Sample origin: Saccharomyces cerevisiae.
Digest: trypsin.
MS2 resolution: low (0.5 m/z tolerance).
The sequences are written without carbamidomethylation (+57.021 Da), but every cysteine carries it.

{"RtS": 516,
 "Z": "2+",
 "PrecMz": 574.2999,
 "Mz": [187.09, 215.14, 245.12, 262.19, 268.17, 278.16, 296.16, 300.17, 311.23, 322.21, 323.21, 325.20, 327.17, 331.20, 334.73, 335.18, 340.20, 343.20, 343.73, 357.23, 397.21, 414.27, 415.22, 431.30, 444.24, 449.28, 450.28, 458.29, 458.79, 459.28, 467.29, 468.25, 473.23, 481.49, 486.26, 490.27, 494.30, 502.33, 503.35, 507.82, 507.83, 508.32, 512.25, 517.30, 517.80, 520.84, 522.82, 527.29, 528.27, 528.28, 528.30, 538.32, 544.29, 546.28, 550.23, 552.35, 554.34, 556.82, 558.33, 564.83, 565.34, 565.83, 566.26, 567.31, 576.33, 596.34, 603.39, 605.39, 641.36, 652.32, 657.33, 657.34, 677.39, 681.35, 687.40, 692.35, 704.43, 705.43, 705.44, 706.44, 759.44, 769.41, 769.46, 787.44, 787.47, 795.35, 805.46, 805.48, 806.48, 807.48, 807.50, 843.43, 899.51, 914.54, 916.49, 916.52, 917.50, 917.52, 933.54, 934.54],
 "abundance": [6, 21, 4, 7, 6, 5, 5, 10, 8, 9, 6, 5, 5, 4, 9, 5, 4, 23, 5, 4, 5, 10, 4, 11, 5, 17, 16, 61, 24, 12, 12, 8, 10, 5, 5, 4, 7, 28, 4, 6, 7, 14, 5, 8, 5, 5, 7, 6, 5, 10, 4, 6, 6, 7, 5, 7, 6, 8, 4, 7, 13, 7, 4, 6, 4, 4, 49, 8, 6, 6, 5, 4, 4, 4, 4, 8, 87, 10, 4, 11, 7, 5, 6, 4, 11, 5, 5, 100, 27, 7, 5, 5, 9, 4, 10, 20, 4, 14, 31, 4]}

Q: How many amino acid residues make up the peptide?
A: A total of 11 residues.

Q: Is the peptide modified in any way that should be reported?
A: Negative.

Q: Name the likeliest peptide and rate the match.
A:
1. DVQTTTANGIK 99%

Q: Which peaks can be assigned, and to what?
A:
805.48: y8+
704.43: y7+
458.29: y9-H2O++
603.39: y6+
933.54: y9+
502.33: y5+
806.48: y8+ iso1
343.20: b3+
215.14: b2+
916.52: y9-NH3+
565.34: p-H2O++
467.29: y9++
787.47: y8-H2O+
431.30: y4+
414.27: y4-NH3+
705.43: y7+ iso1
300.17: y3-NH3+
528.28: b5-NH3+
527.29: b5-H2O+
187.09: a2+
325.20: b3-H2O+
444.24: b4+
687.40: y7-NH3+
503.35: y5+ iso1
917.50: y9-NH3+ iso1
934.54: y9+ iso1

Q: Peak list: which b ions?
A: b2, b3 and b4.

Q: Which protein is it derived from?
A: Non-selective voltage-gated ion channel 1 (POR1, P04840), residues 30 to 40.

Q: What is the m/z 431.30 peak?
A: The identity of the m/z 431.30 peak is y4+: the last 4 residues (NGIK), charge 1+.

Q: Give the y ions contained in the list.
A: y4, y5, y6, y7, y8 and y9.